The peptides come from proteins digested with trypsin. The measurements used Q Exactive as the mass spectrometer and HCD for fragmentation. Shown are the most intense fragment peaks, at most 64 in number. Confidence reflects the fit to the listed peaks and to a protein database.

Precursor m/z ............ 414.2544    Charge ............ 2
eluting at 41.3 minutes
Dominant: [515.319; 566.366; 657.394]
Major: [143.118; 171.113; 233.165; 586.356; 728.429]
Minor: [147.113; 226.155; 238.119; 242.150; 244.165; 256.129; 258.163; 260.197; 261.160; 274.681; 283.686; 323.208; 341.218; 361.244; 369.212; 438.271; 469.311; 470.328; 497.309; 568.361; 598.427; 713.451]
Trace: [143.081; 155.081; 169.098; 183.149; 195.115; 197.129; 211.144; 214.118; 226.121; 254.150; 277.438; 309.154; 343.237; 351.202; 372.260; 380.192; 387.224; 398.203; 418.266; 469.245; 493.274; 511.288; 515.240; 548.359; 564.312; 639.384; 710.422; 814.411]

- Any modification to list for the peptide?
  No, there is none to report.

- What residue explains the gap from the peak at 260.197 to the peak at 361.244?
  Difference 101.047, in line with threonine (T) (residue mass 101.048).

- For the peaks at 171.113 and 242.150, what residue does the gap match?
  The two peaks differ by 71.037; this matches alanine (A), residue mass 71.037.

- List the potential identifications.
  * VAAAPGTLK	0.99

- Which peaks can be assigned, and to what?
  y5+ 515.32 | y7+ 657.39 | a2+ 143.12 | y8+ 728.43 | b2+ 171.11 | y6+ 586.36 | internal-PGT 256.13 | b3+ 242.15 | y5-H2O+ 497.31 | internal-PGTL 369.21 | internal-PGT-H2O 238.12 | y2+ 260.20 | y5++ 258.16 | y1+ 147.11 | y3+ 361.24 | internal-AA 143.08 | y7-H2O+ 639.38 | y8-H2O+ 710.42 | internal-PG 155.08 | internal-AAA 214.12 | y4+ 418.27 | internal-AP 169.10 | y3-H2O+ 343.24 | internal-APG 226.12

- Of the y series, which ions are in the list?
  y1, y2, y3, y4, y5, y6, y7 and y8.

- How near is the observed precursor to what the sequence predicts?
  The theoretical m/z is 414.2529, which gives an error of +3.6 ppm.